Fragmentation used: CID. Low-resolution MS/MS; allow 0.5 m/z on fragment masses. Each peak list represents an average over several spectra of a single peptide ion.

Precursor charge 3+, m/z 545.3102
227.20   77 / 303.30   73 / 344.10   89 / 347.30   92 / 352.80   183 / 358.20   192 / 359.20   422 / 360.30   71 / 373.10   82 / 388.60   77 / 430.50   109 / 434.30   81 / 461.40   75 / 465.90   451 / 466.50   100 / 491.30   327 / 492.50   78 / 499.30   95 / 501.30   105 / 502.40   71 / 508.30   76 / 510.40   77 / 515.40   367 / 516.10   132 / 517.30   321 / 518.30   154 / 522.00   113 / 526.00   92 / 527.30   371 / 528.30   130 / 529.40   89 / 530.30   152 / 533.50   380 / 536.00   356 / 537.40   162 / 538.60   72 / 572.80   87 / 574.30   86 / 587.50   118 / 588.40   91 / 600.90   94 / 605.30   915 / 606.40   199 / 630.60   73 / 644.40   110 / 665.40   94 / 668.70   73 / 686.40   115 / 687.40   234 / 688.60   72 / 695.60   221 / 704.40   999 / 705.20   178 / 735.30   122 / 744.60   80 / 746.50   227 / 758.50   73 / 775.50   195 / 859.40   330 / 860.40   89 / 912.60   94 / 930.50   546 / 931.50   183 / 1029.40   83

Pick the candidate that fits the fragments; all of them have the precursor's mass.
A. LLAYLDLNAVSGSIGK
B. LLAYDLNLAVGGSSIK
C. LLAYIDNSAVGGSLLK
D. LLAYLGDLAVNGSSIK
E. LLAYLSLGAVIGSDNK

D, which is LLAYLGDLAVNGSSIK.

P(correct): 0.99
Ion assignments: 227.20 = b2; 303.30 = y6^2+; 347.30 = y3; 352.80 = y7^2+; 430.50 = b8^2+; 434.30 = y4; 461.40 = b4; 465.90 = b9^2+; 491.30 = y5; 515.40 = b10^2+; 572.80 = b11^2+; 574.30 = b5; 587.50 = y12^2+; 600.90 = b12^2+; 605.30 = y6; 606.40 = y6 iso1; 644.40 = b13^2+; 686.40 = y7-H2O; 687.40 = y7-NH3; 688.60 = y7-NH3 iso1; 704.40 = y7; 744.60 = b15^2+; 746.50 = b7; 758.50 = y8-NH3; 775.50 = y8; 859.40 = b8; 860.40 = b8 iso1; 930.50 = b9; 931.50 = b9 iso1